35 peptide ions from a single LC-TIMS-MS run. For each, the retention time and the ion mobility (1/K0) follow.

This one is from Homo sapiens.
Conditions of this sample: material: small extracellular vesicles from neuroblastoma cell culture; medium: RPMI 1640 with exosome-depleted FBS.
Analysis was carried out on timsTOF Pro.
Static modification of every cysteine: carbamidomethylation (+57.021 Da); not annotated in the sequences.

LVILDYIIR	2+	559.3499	51.2	0.901
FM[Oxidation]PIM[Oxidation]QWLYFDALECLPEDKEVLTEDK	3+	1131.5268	56.7	1.091
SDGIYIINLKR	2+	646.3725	30.3	0.985
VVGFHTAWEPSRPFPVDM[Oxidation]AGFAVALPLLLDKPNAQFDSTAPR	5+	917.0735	53.6	1.128
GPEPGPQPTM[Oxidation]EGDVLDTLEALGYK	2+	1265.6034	50.7	1.312
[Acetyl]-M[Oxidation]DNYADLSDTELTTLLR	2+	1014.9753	54.6	1.210
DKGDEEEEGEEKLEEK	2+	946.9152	11.9	1.089
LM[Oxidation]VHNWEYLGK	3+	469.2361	26.0	0.802
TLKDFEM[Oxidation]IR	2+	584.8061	21.1	0.921
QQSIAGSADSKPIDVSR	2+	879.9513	16.9	1.121
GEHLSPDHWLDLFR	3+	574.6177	43.0	0.797
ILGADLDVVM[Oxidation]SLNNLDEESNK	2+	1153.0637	47.7	1.246
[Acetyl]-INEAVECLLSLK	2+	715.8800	55.4	0.999
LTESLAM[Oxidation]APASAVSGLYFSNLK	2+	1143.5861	47.1	1.297
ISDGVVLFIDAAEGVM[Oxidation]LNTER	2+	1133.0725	56.4	1.264
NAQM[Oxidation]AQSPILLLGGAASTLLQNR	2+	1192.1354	57.3	1.284
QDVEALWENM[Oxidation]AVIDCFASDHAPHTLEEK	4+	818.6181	43.5	1.044
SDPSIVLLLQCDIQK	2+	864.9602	48.5	1.091
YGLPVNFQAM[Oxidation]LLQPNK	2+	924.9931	45.1	1.131
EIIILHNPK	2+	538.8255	25.8	0.888
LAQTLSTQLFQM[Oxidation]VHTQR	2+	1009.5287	33.3	1.279
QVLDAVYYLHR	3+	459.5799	32.0	0.794
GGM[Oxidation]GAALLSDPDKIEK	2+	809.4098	22.6	1.165
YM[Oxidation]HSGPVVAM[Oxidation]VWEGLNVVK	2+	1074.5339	40.9	1.222
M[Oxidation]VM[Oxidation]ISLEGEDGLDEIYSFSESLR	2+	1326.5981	56.3	1.349
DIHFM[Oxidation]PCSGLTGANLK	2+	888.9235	31.4	1.086
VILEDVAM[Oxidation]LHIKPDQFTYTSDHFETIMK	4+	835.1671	44.7	1.029
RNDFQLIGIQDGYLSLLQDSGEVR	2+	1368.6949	53.0	1.365
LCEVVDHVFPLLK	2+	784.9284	42.5	1.095
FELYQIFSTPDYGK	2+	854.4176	50.4	1.064
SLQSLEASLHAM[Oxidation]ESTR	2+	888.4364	28.3	1.136
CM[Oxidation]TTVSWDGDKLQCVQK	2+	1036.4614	23.9	1.199
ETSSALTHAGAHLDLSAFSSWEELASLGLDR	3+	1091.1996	55.3	1.124
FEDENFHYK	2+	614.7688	17.0	0.915
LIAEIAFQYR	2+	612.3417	38.2	0.920